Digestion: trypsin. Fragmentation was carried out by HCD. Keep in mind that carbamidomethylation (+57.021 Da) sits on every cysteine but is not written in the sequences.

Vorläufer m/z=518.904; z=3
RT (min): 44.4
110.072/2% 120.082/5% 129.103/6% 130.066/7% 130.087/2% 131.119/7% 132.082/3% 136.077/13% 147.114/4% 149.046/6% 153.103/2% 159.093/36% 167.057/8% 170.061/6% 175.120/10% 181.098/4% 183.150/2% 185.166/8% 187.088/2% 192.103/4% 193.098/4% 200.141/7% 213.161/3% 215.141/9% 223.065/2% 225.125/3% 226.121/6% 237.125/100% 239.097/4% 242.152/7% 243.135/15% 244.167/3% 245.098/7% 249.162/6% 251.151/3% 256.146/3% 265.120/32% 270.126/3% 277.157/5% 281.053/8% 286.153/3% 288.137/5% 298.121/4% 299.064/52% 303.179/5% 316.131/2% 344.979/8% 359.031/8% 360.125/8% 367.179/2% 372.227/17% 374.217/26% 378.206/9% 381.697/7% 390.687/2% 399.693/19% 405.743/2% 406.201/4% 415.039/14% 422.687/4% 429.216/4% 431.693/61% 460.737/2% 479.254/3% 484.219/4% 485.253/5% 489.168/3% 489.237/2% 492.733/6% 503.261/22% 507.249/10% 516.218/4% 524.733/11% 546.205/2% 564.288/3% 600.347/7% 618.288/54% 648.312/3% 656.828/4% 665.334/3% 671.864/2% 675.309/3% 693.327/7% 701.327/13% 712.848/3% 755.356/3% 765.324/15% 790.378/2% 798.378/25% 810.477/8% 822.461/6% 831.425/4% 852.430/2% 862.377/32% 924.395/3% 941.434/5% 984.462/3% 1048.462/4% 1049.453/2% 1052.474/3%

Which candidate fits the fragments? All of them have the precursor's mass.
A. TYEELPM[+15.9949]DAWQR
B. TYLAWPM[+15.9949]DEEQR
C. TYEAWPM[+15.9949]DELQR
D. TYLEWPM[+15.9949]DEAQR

D
b and y ions matched to peaks: 4 for A, 4 for B, 3 for C and 15 for D.

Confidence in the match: 0.99
Peak assignments: [(136.08, "imm. Y"), (159.09, "imm. W"), (175.12, "y1"), (215.14, "int. LE-CO"), (225.13, "int. LE-H2O"), (237.13, "a2"), (243.14, "int. LE"), (245.10, "int. PM[+15.9949]"), (249.16, "int. YL-CO"), (265.12, "b2"), (277.16, "int. YL"), (286.15, "y2-NH3"), (288.14, "int. EW-CO"), (298.12, "int. EW-H2O"), (303.18, "y2"), (316.13, "int. EW"), (360.13, "int. PM[+15.9949]D"), (374.22, "y3"), (378.21, "b3"), (399.69, "y7-CH4SO^2"), (406.20, "int. YLE"), (422.69, "y7-H2O^2"), (429.22, "int. LEW"), (431.69, "y7^2"), (479.25, "a4"), (485.25, "y4-H2O"), (489.17, "int. PM[+15.9949]DE"), (489.24, "b4-H2O"), (492.73, "y8-CH4SO^2"), (503.26, "y4"), (507.25, "b4"), (516.22, "y8-NH3^2"), (524.73, "y8^2"), (546.21, "int. WPM[+15.9949]D"), (618.29, "y5"), (665.33, "a5"), (693.33, "b5"), (701.33, "y6-CH4SO"), (765.32, "y6"), (790.38, "b6"), (798.38, "y7-CH4SO"), (862.38, "y7"), (984.46, "y8-CH4SO"), (1048.46, "y8")]